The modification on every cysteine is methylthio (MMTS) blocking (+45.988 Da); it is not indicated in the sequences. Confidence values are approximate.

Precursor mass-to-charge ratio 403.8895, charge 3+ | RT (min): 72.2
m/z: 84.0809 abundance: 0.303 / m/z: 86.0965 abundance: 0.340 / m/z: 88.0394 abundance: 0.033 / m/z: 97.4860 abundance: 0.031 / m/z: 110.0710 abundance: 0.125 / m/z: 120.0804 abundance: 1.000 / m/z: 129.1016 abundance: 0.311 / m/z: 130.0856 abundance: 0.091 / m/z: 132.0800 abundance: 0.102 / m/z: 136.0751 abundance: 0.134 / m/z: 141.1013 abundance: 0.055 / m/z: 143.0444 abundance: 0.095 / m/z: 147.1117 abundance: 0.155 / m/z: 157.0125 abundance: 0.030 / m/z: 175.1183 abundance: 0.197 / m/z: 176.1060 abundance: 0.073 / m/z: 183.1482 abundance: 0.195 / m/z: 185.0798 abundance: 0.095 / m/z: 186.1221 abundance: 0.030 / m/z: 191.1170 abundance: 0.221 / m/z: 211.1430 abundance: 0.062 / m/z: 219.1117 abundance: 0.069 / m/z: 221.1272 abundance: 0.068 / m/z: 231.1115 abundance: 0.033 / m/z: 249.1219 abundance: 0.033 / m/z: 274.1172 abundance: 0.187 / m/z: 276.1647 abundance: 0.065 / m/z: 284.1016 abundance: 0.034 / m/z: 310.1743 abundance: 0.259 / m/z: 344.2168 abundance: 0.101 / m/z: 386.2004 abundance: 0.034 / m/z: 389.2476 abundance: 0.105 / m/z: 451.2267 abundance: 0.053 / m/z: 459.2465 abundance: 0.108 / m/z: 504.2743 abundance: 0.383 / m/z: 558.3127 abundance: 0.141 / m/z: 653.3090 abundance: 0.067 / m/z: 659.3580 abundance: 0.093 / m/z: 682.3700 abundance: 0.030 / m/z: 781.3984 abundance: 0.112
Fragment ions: y(1) +K = 147.1117; y(2) +Y = 310.1743; y(5) +EVD = 653.3090; y(6) +K = 781.3984; b(2) +FA = 219.1117; y(1)-H2O = 129.1016; y(1)-NH3 = 130.0856; a(2) = 191.1170; internal PI-CO = 183.1482; internal PI = 211.1430; internal PIKEVD = 682.3700; Imm-K-NH3 = 84.0809; Imm-L/I = 86.0965; Imm-D = 88.0394; Imm-F = 120.0804; Imm-Y = 136.0751
Suggested sequence: FAPIKEVDYK
P(correct): 0.99
Chemical formula: C58H88N12O16; Calculated monoisotopic mass: 1208.6441 Da; Error: +2.1 ppm; Share of listed intensity explained: 60%; Cleavages seen: 5 of 9; Protein: SVF1-like protein YDR222W (YDR222W, Q04925); Protein positions: 11-20; Taxon: Saccharomyces cerevisiae; Observed mass: 1208.647 Da; Residues whose order the peaks leave open: F1-A2, P3-I4, E6-D8

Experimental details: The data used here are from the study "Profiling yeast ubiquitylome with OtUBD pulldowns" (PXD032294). Origin (species): Saccharomyces cerevisiae. Conditions of this sample: material: whole cell lysate, affinity pulldown eluate; medium: YPD; time: mid-exponential phase. Digested with trypsin. MS/MS acquired on Q Exactive.